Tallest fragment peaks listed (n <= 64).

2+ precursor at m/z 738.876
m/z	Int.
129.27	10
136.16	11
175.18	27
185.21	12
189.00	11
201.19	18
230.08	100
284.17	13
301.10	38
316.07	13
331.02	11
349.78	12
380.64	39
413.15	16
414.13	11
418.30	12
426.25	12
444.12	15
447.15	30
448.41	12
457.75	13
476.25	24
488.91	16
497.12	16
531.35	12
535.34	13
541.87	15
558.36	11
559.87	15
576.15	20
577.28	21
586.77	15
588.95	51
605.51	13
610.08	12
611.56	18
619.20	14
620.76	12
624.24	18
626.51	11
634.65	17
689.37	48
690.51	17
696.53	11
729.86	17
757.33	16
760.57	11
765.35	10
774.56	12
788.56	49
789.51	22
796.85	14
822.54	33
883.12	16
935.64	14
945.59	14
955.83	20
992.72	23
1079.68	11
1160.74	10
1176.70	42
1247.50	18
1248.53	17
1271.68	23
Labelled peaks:
mz,ion
175.18,y1
418.30,y3
531.35,y4
765.35,y6
822.54,y7
935.64,y8
992.72,y9
1079.68,y10
1176.70,y11
588.95,y11(2+)
1247.50,y12
230.08,b2
301.10,b3
284.17,b3-NH3
729.86,parent-H2O(2+)
136.16,imm(Y)
1248.53,y12+i
Proposed sequence: TQAPSGLGYALENR [99%]
Modified residues: none
Elemental formula: C63H101N19O22
Share of listed intensity explained: 36%
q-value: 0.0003

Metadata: Organism of origin: Methylorubrum extorquens PA1. Sample conditions: strain: PA1; material: bacterial cells. Proteolysis was carried out with trypsin. Acquisition: HCD on Orbitrap Fusion. Fragments were measured at unit resolution, so match them within 0.5 m/z.